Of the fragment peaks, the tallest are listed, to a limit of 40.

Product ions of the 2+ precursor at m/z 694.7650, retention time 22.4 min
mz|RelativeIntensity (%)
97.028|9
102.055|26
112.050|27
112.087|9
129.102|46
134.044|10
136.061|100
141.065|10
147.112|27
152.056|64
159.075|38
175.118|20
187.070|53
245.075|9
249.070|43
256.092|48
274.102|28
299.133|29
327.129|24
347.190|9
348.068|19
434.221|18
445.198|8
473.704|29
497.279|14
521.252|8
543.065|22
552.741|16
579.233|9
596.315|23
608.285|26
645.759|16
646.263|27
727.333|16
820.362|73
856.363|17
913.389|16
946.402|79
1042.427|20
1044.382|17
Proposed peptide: ADSAGS(+79.97)PDSSSAEK, high, 99%
Modifications: phosphorylation on S6; Chemical formula: C50H82N15O29P; Calculated mass: 1387.5140 Da; Precursor mass error: +1.0 ppm; Source protein: A-kinase anchoring protein 9 (Akap9, A0A0G2K548); Position in protein: 66-79; Taxon: Rattus norvegicus; Precursor neutral mass: 1387.515 Da
Peak identities: 102.055 imm E; 129.102 y(1)-H2O; 147.112 y(1); 159.075 a(2); 187.070 b(2); 256.092 b(3)-H2O; 274.102 b(3); 327.129 b(4)-H2O; 347.190 y(3); 434.221 y(4); 445.198 y(9)-H3PO4++; 473.704 y(10)-H3PO4++; 521.252 y(5); 552.741 y(12)-H3PO4++; 608.285 y(6); 820.362 y(8); 946.402 y(10)-H3PO4; 1044.382 y(10)

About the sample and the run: Organisms in this study: Macaca mulatta and Rattus norvegicus. Digestion protease: trypsin. Measurements were performed with Q Exactive as the instrument.